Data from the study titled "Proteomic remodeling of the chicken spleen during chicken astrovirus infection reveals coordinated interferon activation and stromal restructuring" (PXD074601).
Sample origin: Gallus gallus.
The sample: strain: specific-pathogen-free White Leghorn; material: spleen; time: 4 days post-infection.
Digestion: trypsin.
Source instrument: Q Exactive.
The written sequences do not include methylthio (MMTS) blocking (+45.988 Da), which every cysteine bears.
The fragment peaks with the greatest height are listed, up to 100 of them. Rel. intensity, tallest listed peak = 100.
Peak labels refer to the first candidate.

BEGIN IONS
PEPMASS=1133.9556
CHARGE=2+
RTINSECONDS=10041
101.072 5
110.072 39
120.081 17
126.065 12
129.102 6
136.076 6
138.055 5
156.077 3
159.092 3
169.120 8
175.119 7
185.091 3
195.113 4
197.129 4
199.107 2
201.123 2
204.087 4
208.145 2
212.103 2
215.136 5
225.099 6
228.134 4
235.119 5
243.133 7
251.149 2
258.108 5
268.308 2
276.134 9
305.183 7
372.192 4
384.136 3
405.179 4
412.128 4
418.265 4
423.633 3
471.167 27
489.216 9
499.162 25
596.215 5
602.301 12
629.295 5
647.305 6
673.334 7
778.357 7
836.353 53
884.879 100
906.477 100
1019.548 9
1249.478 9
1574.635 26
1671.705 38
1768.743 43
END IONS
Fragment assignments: 175.119 y1 | 1249.478 y11 | 1574.635 y14 | 1671.705 y15 | 836.353 y15(2+) | 1768.743 y16 | 884.879 y16(2+) | 499.162 b4 | 596.215 b5 | 471.167 a4 | 195.113 int(PP) | 197.129 int(PV) | 235.119 int(HP) | 384.136 int(MDH) | 110.072 immonium H | 120.081 immonium F
Peptide: DMDHPPPVEAATSELCGFCR
Posterior probability: 90%
Formula: C93H143N25O31S5; Calculated mass: 2265.8985 Da; Precursor mass error: -0.8 ppm; Backbone bonds with an ion: 5 of 19; Source protein: Zyxin (ZYX, Q04584); Position in protein: 337-356; Order taken from the database: D1-H4, P7-E9, A10-C19
Probably mixed in: ELFQEMNIELIPPYMIASK (2+, m/z 1133.58): 243.133 b2 | 305.183 y3 | 418.265 y4 | 647.305 b5 | 906.477 y8